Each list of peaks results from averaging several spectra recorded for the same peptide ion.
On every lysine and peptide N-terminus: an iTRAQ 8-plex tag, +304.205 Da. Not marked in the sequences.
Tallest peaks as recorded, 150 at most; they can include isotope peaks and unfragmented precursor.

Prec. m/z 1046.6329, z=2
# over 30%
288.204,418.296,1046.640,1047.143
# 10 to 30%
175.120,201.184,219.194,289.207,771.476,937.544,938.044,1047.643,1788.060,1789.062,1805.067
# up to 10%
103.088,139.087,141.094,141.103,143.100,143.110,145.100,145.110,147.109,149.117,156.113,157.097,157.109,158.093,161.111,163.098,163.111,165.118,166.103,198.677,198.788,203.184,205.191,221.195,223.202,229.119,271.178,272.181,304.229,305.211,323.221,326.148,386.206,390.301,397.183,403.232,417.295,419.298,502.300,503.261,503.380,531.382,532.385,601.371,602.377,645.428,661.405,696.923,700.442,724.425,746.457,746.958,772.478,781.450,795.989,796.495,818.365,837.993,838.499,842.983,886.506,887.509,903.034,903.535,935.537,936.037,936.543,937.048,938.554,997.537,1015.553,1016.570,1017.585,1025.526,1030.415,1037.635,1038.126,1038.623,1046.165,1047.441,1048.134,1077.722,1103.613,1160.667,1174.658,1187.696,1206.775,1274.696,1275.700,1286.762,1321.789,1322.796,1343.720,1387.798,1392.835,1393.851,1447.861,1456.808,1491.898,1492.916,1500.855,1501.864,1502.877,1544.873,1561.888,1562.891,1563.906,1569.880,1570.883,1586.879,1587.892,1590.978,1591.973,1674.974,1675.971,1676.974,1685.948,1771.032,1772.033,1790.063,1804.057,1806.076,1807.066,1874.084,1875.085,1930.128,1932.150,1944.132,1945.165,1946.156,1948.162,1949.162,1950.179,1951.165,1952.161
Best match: LINKEDAVVVDLR
Est. probability: 0.99
Formula: C79[13C]14H162N24[15N]2O27
Matched intensity: 70%
Taxon: Escherichia coli
Stretches of unproven order: none
Interpreted peaks: 157.109: y1-H2O, 158.093: y1-NH3, 175.120: y1, 229.119: internal-DL, 271.178: y2-NH3, 272.181: y2-NH3 iso1, 288.204: y2, 289.207: y2 iso1, 305.211: whole tag, 386.206: y3-NH3, 390.301: a1, 403.232: y3, 418.296: b1, 419.298: b1 iso1, 502.300: y4, 503.380: a2, 531.382: b2, 532.385: b2 iso1, 601.371: y5, 602.377: y5 iso1, 645.428: b3, 661.405: b6²⁺, 696.923: b7²⁺, 700.442: y6, 724.425: y10²⁺, 746.457: b8²⁺, 746.958: b8²⁺ iso1, 771.476: y7, 772.478: y7 iso1, 781.450: y11²⁺, 795.989: b9²⁺, 796.495: b9²⁺ iso1, 837.993: y12²⁺, 838.499: y12²⁺ iso1, 886.506: y8, 887.509: y8 iso1, 903.034: b11²⁺, 903.535: b11²⁺ iso1, 997.537: y9-H2O, 1015.553: y9, 1016.570: y9 iso1, 1017.585: y9 iso2, 1037.635: parent-H2O²⁺, 1038.126: parent-NH3²⁺, 1038.623: parent-NH3²⁺ iso1, 1046.640: parent²⁺, 1047.143: parent²⁺ iso1, 1047.643: parent²⁺ iso2, 1048.134: parent²⁺ iso3, 1077.722: b4, 1206.775: b5, 1321.789: b6, 1322.796: b6 iso1, 1392.835: b7, 1393.851: b7 iso1, 1447.861: y10, 1491.898: b8, 1492.916: b8 iso1, 1544.873: y11-NH3, 1561.888: y11, 1562.891: y11 iso1, 1563.906: y11 iso2, 1590.978: b9, 1591.973: b9 iso1, 1674.974: y12, 1675.971: y12 iso1, 1676.974: y12 iso2, 1788.060: b11-NH3, 1789.062: b11-NH3 iso1, 1790.063: b11-NH3 iso2, 1805.067: b11, 1806.076: b11 iso1, 1807.066: b11 iso2

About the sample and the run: Origin (species): Escherichia coli. The spectra were recorded with HCD fragmentation.